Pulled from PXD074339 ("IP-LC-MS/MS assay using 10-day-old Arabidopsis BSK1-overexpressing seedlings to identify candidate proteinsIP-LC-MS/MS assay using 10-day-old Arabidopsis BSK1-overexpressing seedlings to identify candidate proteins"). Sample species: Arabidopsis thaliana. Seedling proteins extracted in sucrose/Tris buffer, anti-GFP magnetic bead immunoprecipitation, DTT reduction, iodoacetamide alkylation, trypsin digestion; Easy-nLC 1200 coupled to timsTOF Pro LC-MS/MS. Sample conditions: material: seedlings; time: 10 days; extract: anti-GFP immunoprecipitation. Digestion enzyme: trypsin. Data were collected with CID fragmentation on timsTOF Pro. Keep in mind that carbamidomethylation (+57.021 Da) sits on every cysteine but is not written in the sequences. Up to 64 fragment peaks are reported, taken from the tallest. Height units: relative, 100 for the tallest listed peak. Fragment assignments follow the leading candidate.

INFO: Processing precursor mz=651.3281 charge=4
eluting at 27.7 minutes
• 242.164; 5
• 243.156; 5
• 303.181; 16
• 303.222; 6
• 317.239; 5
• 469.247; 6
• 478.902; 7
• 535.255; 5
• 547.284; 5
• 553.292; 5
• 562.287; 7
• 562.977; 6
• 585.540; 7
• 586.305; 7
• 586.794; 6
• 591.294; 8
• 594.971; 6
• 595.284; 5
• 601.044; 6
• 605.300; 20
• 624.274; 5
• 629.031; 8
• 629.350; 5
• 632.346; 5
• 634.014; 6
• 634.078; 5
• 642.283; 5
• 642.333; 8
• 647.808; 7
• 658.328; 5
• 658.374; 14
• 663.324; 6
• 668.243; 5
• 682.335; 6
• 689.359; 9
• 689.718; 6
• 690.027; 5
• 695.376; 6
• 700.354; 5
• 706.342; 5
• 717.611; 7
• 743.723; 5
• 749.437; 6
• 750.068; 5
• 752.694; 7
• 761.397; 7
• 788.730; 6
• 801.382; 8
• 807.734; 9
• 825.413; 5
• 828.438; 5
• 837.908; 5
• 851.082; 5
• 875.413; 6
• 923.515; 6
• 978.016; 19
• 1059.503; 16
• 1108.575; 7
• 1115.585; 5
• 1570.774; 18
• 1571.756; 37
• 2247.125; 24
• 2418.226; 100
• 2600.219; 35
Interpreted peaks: y2 +QR = 303.18 | y12^2+ = 682.34 | y13^3+ +A = 478.90 | y14 +H = 1571.76 | y18^2+ = 978.02 | y22 = 2418.23 | y22^4+ = 605.30 | b13^2+ = 700.35
Likeliest peptide: ALGDYQGVKVHACVGGTSVREDQR [probable, 90%]
Modified residues: only the fixed ones | Chemical formula: C108H176N36O37S | Calculated mass: 2601.2718 Da | Share of listed intensity explained: 34% | Bond coverage: 7 of 23 | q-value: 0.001 | Residues whose order the peaks leave open: A1-L2, G3-Q6, G7-V10, V14-D22, Q23-R24